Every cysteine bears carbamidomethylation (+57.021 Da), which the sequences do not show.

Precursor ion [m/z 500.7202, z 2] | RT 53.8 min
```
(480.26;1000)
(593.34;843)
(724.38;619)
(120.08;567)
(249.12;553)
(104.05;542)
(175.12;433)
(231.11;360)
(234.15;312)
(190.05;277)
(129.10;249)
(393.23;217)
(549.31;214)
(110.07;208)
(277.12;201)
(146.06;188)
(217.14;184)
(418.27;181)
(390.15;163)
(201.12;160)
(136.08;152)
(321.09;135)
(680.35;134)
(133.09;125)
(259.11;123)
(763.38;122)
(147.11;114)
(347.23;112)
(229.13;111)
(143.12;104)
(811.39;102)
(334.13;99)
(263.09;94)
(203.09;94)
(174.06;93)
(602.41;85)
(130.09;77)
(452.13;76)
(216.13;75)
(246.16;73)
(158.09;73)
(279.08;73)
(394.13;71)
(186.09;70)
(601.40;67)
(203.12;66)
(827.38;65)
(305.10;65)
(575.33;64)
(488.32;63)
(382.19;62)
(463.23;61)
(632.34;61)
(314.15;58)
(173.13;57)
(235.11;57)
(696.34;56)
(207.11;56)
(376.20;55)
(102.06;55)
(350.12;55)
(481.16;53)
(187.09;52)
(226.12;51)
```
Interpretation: (ac)-M(ox)MMMALSK
Estimated confidence: toss-up, 50%
Alternative assignments: (ac)-MM(ox)MMALSK, toss-up, 40%; (ac)-MMM(ox)MALSK, long shot, 5%
These differ only in where the modification sits.
What each peak is (top candidate): 104.05 is immonium M, 234.15 is y2, 190.05 is b1, 129.10 is y1-H2O, 549.31 is y5, 418.27 is y4, 201.12 is y4-NH3^2, 321.09 is b2, 680.35 is y6, 147.11 is y1, 347.23 is y3, 811.39 is y7, 334.13 is int MMA, 130.09 is y1-NH3, 452.13 is b3, 216.13 is y2-H2O, 394.13 is int MMM
Further peaks fit a co-eluting peptide: EFMLSFAR (2+, m/z 500.75): 175.12 is y1, 246.16 is y2, 277.12 is b2, 393.23 is y3, 480.26 is y4, 593.34 is y5, 724.38 is y6

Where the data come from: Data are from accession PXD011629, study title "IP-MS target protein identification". Experimental condition: material: SDS-PAGE gel band of immunoprecipitate; treatment: immunoprecipitation with monoclonal antibody; extract: antibody pull-down, in-gel digest. Cleavage enzyme: trypsin. These are HCD spectra.